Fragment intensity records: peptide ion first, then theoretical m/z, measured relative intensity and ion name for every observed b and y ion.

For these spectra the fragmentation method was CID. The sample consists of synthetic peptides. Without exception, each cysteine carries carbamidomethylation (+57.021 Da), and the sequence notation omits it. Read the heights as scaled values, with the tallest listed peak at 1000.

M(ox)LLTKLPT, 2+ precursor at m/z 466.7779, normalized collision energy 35
(217.118 517) "y2"
(229.652 23) "y4(2+)"
(261.127 391) "b2"
(330.202 80) "y3"
(336.718 23) "y6(2+)"
(374.211 529) "b3"
(393.260 161) "y7(2+)"
(407.249 218) "b7(2+)"
(458.297 1000) "y4"
(475.258 46) "b4"
(559.345 632) "y5"
(603.353 103) "b5"
(672.429 621) "y6"
(716.438 655) "b6"
(785.513 23) "y7"

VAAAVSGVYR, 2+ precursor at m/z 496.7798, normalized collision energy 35
(171.113 170) "b2"
(175.119 350) "y1"
(242.150 180) "b3"
(313.187 370) "b4"
(338.182 170) "y2"
(376.208 20) "y7(2+)"
(412.255 840) "b5"
(437.251 110) "y3"
(447.246 90) "y9(2+)"
(556.309 120) "b7"
(581.304 1000) "y5"
(655.377 100) "b8"
(680.373 500) "y6"
(751.410 210) "y7"
(818.441 190) "b9"
(822.447 470) "y8"
(893.484 40) "y9"

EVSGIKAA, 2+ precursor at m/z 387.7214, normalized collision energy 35
(161.092 20) "y2"
(201.639 70) "y4(2+)"
(229.118 80) "b2"
(230.150 10) "y5(2+)"
(273.666 110) "y6(2+)"
(289.187 1000) "y3"
(307.679 60) "b6(2+)"
(316.150 20) "b3"
(343.198 30) "b7(2+)"
(373.172 30) "b4"
(402.271 20) "y4"
(459.293 50) "y5"
(486.256 20) "b5"
(546.325 220) "y6"
(685.388 10) "b7"

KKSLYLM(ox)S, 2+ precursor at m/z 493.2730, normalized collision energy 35
(229.160 10) "b4(2+)"
(253.085 220) "y2"
(257.197 60) "b2"
(344.229 30) "b3"
(366.169 200) "y3"
(367.234 50) "b6(2+)"
(429.225 50) "y7(2+)"
(440.752 1000) "b7(2+)"
(457.313 210) "b4"
(529.233 120) "y4"
(620.377 240) "b5"
(642.317 30) "y5"
(729.349 60) "y6"
(733.461 390) "b6"
(857.444 120) "y7"
(880.496 20) "b7"